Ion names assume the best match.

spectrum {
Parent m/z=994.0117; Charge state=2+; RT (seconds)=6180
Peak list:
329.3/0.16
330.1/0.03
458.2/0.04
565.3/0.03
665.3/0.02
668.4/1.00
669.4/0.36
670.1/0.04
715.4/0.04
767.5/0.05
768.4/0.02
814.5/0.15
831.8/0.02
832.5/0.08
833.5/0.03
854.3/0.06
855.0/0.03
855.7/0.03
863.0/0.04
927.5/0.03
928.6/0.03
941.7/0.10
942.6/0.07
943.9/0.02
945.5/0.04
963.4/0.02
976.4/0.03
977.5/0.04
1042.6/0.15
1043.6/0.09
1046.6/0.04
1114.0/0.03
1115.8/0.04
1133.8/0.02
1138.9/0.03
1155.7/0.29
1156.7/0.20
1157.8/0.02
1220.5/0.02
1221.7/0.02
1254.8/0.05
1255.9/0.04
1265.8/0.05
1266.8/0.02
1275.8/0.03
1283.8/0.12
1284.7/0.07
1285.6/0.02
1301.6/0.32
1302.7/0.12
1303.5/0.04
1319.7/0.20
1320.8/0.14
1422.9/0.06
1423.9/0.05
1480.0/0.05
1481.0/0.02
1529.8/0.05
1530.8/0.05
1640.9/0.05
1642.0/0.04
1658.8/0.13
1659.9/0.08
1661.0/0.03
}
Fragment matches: y3 +PGR = 329.3, y4 +E = 458.2, y6 +PI = 668.4, y7 +V = 767.5, y9 +SS = 941.7, y10 +T = 1042.6, y11 +L = 1155.7, y12 +V = 1254.8, y14 +PA = 1422.9, y15 +G = 1480.0, y18^2 +TGS = 863.0, b6 = 565.3, b9 +PAV = 832.5, b10 +L = 945.5, b11 +T = 1046.6, b12 +S = 1133.8, b13 +S = 1220.5, b14 +V = 1319.7, b16 +PI = 1529.8, b17 +E = 1658.8, b8-H2O = 715.4, b9-H2O = 814.5, b10-H2O = 927.5, b14-H2O = 1301.6, b17-H2O = 1640.9, y6 isotope = 669.4, y7 isotope = 768.4, b9 isotope = 833.5, y9 isotope = 942.6, y10 isotope = 1043.6, y11 isotope = 1156.7, b13 isotope = 1221.7, y12 isotope = 1255.9, b14-H2O isotope = 1302.7, b14 isotope = 1320.8, y14 isotope = 1423.9, y15 isotope = 1481.0, b16 isotope = 1530.8, b17-H2O isotope = 1642.0, b17 isotope = 1659.9
Potential peptides:
1) FDTGSGPAVLTSSVPIEPGR: 0.99
Monoisotopic mass: 1986.0058 Da | Cleavages seen: 12 of 19 | Measured neutral mass: 1986.009 Da

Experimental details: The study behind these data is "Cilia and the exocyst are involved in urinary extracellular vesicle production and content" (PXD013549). The sample was obtained from Canis lupus familiaris. Recorded for this sample: strain: MDCK; material: extracellular vesicles from conditioned medium; medium: MEM with 5% exosome-depleted FBS; extract: ultracentrifugation pellet, tryptic digest. Proteins were digested with trypsin. Acquired on LTQ Orbitrap Elite. Fragment masses are of low resolution, good to about 0.5 m/z.